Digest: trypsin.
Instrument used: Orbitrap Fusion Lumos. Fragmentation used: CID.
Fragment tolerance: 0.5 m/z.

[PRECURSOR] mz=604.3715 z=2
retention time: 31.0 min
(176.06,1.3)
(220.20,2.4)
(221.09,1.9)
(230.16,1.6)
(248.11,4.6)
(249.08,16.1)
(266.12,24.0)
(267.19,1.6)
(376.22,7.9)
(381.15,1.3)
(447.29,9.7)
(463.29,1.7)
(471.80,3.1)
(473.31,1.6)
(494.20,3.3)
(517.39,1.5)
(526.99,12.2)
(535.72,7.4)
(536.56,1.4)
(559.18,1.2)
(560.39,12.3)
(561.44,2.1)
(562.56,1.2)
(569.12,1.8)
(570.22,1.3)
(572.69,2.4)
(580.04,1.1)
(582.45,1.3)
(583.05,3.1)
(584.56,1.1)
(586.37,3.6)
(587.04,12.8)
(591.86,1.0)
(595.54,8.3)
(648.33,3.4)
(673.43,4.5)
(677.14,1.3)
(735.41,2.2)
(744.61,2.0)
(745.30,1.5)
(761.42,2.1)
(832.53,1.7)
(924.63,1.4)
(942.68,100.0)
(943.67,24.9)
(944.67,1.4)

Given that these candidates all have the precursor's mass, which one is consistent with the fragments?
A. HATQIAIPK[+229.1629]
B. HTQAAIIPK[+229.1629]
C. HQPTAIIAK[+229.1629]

Answer: C (HQPTAIIAK[+229.1629]). Match counts for b and y ions: 6 for A, 6 for B and 13 for C.

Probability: 99%
Interpreted peaks:
- b2-H2O, 248.11
- b2-NH3, 249.08
- b2, 266.12
- y1, 376.22
- y2, 447.29
- y7^2+, 471.80
- y8-H2O^2+, 526.99
- y3, 560.39
- y3 iso1, 561.44
- parent-H2O^2+, 595.54
- b6, 648.33
- y4, 673.43
- y5, 744.61
- b7, 761.42
- y7, 942.68
- y7 iso1, 943.67